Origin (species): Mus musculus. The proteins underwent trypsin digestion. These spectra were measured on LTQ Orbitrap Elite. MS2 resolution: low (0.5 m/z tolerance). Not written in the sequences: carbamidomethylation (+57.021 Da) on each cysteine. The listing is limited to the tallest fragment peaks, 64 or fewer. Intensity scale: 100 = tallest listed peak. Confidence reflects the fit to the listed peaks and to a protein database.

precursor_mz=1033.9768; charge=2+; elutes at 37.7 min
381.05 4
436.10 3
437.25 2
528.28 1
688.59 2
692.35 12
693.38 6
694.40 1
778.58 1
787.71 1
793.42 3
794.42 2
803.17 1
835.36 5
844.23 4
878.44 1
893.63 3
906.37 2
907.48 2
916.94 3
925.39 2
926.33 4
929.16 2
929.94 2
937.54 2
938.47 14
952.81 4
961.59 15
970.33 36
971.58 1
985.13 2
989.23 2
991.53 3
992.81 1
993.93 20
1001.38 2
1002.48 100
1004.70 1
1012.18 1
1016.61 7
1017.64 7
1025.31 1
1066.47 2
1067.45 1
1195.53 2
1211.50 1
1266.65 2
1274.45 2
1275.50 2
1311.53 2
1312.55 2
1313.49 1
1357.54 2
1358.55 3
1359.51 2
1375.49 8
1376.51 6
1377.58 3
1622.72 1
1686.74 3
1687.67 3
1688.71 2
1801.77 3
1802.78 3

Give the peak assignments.
381.05: y3 +YAK | 692.35: y6 +PTI | 793.42: y7 +T | 1066.47: y9 +CL | 1687.67: y14 | 1801.77: y15 +N | 970.33: y16^2 +H | 1001.38: b8 | 1274.45: b10 +CL | 1375.49: b11 +T | 1686.74: b14 +PTI | 925.39: b15^2 +Y | 1357.54: b11-H2O | 1358.55: b11-NH3 | 693.38: y6+i | 1067.45: y9+i | 1359.51: b11-NH3+i | 1376.51: b11+i | 1688.71: y14+i | 1802.78: y15+i

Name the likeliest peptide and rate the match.
KHNNCM[Oxidation]AECLTPTIYAK
Estimated probability: 0.99